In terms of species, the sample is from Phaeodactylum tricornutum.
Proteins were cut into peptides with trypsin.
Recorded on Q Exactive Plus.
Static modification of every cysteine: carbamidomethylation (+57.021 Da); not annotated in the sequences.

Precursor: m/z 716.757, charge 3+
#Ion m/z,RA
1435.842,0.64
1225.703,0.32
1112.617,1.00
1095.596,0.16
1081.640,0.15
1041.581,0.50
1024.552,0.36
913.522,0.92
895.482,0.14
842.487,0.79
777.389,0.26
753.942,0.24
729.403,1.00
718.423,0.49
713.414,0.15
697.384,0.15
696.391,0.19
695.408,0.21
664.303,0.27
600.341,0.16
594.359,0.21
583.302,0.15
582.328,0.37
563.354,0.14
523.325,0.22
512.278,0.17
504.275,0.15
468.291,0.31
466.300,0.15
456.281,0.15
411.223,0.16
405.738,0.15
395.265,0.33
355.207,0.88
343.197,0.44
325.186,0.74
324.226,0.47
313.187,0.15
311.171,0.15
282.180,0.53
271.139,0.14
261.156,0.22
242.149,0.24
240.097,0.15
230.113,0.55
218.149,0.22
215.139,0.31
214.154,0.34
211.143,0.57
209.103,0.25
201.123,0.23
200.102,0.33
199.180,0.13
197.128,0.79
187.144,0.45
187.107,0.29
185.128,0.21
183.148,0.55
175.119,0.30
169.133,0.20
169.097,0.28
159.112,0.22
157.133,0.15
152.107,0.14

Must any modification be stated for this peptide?
Modifications to report: none.

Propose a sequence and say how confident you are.
LTQLSVAPLLAQAIFNIHAK
Confidence: near certain

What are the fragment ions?
157.13 -> internal LA-CO, 159.11 -> internal SV-CO, 169.10 -> internal AP, 183.15 -> internal PL-CO, 185.13 -> internal LA, 187.11 -> internal SV, 187.14 -> a(2)+, 197.13 -> b(2)-H2O+, 200.10 -> internal AQ, 201.12 -> y(2)-NH3+, 209.10 -> internal HA, 211.14 -> internal PL, 214.15 -> internal QL-CO, 215.14 -> b(2)+, 218.15 -> y(2)+, 230.11 -> internal TQ, 242.15 -> internal QL, 271.14 -> internal AQA, 282.18 -> internal APL, 313.19 -> internal LAQ, 324.23 -> internal PLL, 325.19 -> b(3)-H2O+, 343.20 -> b(3)+, 355.21 -> y(3)+, 395.27 -> internal APLL, 456.28 -> b(4)+, 468.29 -> y(4)+, 523.33 -> internal PLLAQ, 594.36 -> internal PLLAQA, 695.41 -> b(7)-H2O+, 696.39 -> b(7)-NH3+, 713.41 -> b(7)+, 718.42 -> y(13)++, 729.40 -> y(6)+, 753.94 -> y(14)++, 842.49 -> y(7)+, 913.52 -> y(8)+, 1024.55 -> y(9)-NH3+, 1041.58 -> y(9)+, 1095.60 -> y(10)-NH3+, 1112.62 -> y(10)+, 1225.70 -> y(11)+, 1435.84 -> y(13)+